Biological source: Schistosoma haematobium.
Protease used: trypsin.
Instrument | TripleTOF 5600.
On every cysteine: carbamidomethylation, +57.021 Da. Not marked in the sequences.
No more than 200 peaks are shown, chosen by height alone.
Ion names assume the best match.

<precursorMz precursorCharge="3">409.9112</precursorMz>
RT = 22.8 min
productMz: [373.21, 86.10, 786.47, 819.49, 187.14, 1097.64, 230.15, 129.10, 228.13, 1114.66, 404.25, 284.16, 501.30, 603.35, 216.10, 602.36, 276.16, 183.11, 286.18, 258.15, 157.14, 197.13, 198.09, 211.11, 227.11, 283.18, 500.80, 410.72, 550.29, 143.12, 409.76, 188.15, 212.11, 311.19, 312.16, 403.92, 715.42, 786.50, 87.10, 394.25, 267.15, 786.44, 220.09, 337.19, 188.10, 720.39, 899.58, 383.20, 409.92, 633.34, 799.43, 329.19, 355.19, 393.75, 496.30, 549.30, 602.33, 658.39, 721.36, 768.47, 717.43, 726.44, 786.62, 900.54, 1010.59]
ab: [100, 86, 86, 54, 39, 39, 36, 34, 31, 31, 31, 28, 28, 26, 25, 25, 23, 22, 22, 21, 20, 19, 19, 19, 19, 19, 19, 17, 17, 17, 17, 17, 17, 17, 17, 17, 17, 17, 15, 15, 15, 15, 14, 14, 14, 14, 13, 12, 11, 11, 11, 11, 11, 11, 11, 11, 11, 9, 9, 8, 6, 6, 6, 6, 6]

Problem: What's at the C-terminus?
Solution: Lysine, i.e. K.

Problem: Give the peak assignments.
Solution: y2+ = 276.16, y3+ = 373.21, y4+ = 501.30, y5+ = 602.36, y6+ = 715.42, y7+ = 786.47, y7++ = 393.75, y8+ = 899.58, y9++ = 500.80, y10+ = 1114.66, b2+ = 228.13, y1-H2O+ = 129.10, y2-H2O+ = 258.15, y3-H2O+ = 355.19, y7-H2O+ = 768.47, y10-NH3+ = 1097.64, b2-NH3+ = 211.11, b3-NH3+ = 312.16, prec-H2O+++ = 403.92, prec-NH3+++ = 404.25, prec+++ = 409.92, internal NT-CO = 188.10, internal NT-H2O = 198.09, internal NT = 216.10, internal TK = 230.15, internal TIA = 286.18, immonium L/I = 86.10, immonium L/I iso1 = 87.10

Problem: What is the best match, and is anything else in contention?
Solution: LNTIAITKPEK, probability 99%

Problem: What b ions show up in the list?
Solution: b2.

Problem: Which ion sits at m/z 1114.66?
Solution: The peak at m/z 1114.66 is assigned to y10+, which represents the last 10 residues (NTIAITKPEK), charge 1+.